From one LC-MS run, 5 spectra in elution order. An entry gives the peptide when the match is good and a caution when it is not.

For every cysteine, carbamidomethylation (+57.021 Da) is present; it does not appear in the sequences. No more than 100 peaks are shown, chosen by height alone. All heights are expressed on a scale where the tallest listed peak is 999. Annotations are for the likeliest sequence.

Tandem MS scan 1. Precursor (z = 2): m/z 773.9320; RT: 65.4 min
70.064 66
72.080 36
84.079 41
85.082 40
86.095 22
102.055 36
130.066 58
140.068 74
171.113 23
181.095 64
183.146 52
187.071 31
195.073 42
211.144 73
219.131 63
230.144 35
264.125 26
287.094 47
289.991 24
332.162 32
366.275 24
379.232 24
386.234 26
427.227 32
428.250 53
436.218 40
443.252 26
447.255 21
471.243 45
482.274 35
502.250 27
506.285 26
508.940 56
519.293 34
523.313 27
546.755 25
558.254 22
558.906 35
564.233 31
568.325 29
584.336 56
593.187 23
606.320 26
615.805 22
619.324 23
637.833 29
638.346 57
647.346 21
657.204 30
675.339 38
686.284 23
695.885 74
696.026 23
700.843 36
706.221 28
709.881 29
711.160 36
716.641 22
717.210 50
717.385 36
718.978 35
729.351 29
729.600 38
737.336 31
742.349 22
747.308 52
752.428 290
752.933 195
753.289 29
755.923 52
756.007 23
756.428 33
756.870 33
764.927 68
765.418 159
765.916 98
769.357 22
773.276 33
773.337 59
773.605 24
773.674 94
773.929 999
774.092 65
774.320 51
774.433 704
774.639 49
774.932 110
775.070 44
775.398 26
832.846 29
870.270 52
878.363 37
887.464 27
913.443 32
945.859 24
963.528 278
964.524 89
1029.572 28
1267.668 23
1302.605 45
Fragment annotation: 70.06 (imm. P), 86.10 (imm. L/I), 183.15 (a(2)), 211.14 (b(2)), 482.27 (y(9)(2+)), 506.29 (b(9)-NH3(2+)), 519.29 (y(5)), 584.34 (b(5)), 606.32 (y(6)), 717.39 (y(13)(2+)), 764.93 (precursor-H2O(2+)), 765.42 (precursor-NH3(2+)), 765.92 (precursor-NH3(2+) iso1), 773.93 (precursor(2+)), 774.43 (precursor(2+) iso1), 774.93 (precursor(2+) iso2), 963.53 (y(9)), 964.52 (y(9) iso1)
Interpretation: LPTTK(carb)PFISSGISR
Confidence: 75%
Alternatives: (carb)-LPTTKPFISSGISR 10%

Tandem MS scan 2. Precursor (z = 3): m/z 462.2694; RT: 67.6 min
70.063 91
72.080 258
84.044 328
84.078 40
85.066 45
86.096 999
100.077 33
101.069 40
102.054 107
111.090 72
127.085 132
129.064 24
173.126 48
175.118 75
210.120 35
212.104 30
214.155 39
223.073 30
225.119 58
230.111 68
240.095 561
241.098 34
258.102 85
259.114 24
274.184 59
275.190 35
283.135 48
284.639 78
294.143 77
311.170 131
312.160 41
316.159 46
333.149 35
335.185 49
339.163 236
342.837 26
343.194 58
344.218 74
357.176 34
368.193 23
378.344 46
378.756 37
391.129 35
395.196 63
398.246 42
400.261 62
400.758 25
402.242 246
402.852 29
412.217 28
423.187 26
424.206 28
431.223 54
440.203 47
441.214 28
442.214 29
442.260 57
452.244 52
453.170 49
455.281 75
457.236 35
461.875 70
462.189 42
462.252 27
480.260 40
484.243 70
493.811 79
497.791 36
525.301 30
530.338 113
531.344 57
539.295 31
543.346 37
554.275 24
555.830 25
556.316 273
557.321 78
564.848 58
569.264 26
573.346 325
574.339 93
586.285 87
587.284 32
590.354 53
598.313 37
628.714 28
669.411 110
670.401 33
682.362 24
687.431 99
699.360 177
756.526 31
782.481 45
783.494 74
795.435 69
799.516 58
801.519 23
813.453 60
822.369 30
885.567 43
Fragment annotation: 72.08 (imm. V), 84.04 (imm. E-H2O), 86.10 (imm. L/I), 102.05 (a(1)), 175.12 (y(1)), 230.11 (a(2)), 240.10 (b(2)-H2O), 241.10 (b(2)-H2O iso1), 274.18 (y(2)), 339.16 (b(3)-H2O), 357.18 (b(3)), 400.26 (y(6)(2+)), 400.76 (y(6)(2+) iso1), 402.24 (y(3)), 555.83 (y(9)-NH3(2+)), 556.32 (b(9)(2+)), 569.26 (b(5)-NH3), 573.35 (y(4)), 586.29 (b(5)), 587.28 (b(5) iso1), 669.41 (y(5)-NH3), 699.36 (b(6)), 782.48 (y(6)-NH3), 795.44 (b(7)-NH3), 799.52 (y(6))
Interpretation: EQVTQLLK(carb)QVR
Confidence: 90%
Alternatives: none in contention
Stretches of unproven order: E1-V3, T4-Q5

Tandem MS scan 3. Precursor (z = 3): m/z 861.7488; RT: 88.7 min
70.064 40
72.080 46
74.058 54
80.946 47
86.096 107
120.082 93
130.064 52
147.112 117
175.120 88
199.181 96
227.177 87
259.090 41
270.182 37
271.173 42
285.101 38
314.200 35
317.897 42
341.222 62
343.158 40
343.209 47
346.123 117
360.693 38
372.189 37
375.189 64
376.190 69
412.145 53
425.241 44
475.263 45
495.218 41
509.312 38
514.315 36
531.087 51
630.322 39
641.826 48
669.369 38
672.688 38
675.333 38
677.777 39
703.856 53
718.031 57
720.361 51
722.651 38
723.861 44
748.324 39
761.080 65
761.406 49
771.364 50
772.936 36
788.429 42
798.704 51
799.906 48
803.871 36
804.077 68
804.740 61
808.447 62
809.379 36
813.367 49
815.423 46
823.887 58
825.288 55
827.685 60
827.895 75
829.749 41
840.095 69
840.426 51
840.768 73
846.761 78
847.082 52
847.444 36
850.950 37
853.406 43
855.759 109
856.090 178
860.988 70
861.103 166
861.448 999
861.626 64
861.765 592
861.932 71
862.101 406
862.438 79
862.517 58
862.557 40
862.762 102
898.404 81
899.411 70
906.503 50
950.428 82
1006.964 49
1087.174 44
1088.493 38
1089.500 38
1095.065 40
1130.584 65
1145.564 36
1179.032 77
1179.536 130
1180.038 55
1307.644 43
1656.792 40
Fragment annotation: 72.08 (imm. V), 86.10 (imm. L/I), 175.12 (y(1)), 199.18 (a(2)), 227.18 (b(2)), 376.19 (y(4)), 425.24 (b(4)-H2O), 475.26 (y(5)), 675.33 (y(7)), 771.36 (y(15)(2+)), 788.43 (y(8)), 827.90 (y(16)(2+)), 855.76 (precursor-H2O(3+)), 856.09 (precursor-H2O(3+) iso1), 1179.03 (y(22)(2+)), 1179.54 (b(10))
Interpretation: LLSEEIEDIDTGQMQAIEAVGGSR, carrying a sodium ion in place of a proton (+21.982 Da) at an undetermined site
Confidence: 40%
Alternatives: none in contention

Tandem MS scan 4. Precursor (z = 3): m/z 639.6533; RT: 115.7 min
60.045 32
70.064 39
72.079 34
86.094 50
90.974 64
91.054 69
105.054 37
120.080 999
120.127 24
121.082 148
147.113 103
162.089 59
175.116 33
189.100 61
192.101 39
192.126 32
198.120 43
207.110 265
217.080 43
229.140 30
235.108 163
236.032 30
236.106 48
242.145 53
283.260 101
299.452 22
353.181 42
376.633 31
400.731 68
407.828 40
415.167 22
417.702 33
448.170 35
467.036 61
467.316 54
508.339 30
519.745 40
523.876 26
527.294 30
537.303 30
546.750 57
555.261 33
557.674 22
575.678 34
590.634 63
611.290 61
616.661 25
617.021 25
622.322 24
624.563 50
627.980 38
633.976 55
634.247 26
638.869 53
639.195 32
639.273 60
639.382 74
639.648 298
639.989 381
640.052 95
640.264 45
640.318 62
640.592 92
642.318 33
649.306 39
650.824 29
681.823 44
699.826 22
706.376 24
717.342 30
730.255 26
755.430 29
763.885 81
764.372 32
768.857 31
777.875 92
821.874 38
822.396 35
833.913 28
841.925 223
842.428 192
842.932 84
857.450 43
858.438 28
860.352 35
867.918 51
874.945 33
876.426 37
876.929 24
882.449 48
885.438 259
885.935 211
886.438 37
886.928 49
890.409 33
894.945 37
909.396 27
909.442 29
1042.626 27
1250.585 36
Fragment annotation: -
Interpretation: none found

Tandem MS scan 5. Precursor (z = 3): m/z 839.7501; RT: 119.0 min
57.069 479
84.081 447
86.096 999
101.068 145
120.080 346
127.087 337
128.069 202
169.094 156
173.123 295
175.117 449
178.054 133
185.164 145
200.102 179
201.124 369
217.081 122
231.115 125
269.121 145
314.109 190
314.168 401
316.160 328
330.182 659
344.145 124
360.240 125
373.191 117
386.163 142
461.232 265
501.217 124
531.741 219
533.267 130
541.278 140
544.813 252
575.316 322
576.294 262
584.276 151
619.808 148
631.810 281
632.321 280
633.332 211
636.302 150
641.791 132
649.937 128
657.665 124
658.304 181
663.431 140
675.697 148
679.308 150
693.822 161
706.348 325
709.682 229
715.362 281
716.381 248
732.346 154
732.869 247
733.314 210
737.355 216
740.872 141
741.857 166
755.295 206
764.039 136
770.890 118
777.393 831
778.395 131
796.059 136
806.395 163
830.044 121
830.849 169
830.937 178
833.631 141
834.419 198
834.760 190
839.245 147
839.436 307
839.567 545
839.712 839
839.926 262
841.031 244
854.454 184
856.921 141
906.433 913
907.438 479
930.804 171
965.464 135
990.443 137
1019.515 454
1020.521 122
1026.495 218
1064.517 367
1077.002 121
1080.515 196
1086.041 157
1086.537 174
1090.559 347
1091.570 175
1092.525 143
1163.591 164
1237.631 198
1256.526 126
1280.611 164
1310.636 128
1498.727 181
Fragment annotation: 86.10 (imm. L/I), 120.08 (imm. F), 175.12 (y(1)), 201.12 (b(2)), 314.17 (int. ALE), 316.16 (int. GSK(carb)), 330.18 (b(3)-H2O), 541.28 (b(6)-H2O), 575.32 (y(5)), 631.81 (b(13)-H2O(2+)), 706.35 (y(6)), 740.87 (b(15)-H2O(2+)), 777.39 (y(7)), 778.40 (y(7) iso1), 906.43 (y(8)), 907.44 (y(8) iso1), 965.46 (b(10)), 1019.52 (y(9)), 1020.52 (y(9) iso1), 1077.00 (y(21)-NH3(2+)), 1090.56 (y(10)), 1091.57 (y(10) iso1), 1237.63 (y(11)), 1280.61 (b(13)), 1498.73 (b(15))
Interpretation: ISFPGGGVYSGSK(carb)FALEAMTDALR
Confidence: 85%
Alternatives: none in contention
Stretches of unproven order: I1-S2, F3-S10, G11-K13, T20-L23

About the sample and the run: The specimen is from Haloferax mediterranei ATCC 33500. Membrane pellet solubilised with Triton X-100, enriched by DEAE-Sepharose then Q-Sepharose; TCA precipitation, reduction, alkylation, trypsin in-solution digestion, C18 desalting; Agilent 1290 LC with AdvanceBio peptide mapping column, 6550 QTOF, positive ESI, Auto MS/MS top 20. Sample conditions: strain: R-4 (ATCC 33500); material: membrane fraction (detergent micelles); genotype: wild type; treatment: anaerobic with 50 mM nitrate (denitrifying); time: 6 days anaerobic incubation; medium: 20% salt water with 0.5% yeast extract; extract: Triton X-100 solubilised membrane proteins; method: reversed-phase peptide LC, positive ESI QTOF, Auto MS/MS. Proteins were cut into peptides with trypsin. Peptides were fragmented with CID.